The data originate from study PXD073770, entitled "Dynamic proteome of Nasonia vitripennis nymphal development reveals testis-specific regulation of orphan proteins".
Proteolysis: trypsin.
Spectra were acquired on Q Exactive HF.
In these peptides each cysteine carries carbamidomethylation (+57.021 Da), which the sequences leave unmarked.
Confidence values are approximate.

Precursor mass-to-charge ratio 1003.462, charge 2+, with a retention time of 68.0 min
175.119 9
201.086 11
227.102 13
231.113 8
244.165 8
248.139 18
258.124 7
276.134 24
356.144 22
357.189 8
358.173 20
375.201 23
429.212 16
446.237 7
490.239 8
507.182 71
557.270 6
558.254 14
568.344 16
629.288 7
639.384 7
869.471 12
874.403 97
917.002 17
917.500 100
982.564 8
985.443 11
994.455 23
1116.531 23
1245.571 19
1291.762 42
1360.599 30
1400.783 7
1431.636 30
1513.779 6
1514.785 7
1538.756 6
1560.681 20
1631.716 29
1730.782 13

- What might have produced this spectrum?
  QFVAEADEIEPGTEWER
Conf.: 99%
Close rivals: none close

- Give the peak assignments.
  175.119 (y1 +R), 490.239 (y3 +WE), 874.403 (y7), 1116.531 (y9 +IE), 1245.571 (y10 +E), 1360.599 (y11 +D), 1431.636 (y12 +A), 1560.681 (y13 +E), 1631.716 (y14 +A), 1730.782 (y15 +V), 276.134 (b2 +QF), 375.201 (b3 +V), 446.237 (b4 +A), 258.124 (b2-H2O), 357.189 (b3-H2O), 358.173 (b3-NH3), 429.212 (b4-NH3), 557.270 (b5-H2O), 558.254 (b5-NH3), 629.288 (b6-NH3), 248.139 (a2), 994.455 (precursor-H2O²⁺), 201.086 (internal AE), 227.102 (internal EP)

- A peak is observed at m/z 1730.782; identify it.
  m/z 1730.782 is assigned as y15, that is, the last 15 residues (VAEADEIEPGTEWER), charge 1+.

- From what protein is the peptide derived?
  Clathrin light chain (100115327, A0A7M7M210), residues 157 to 173.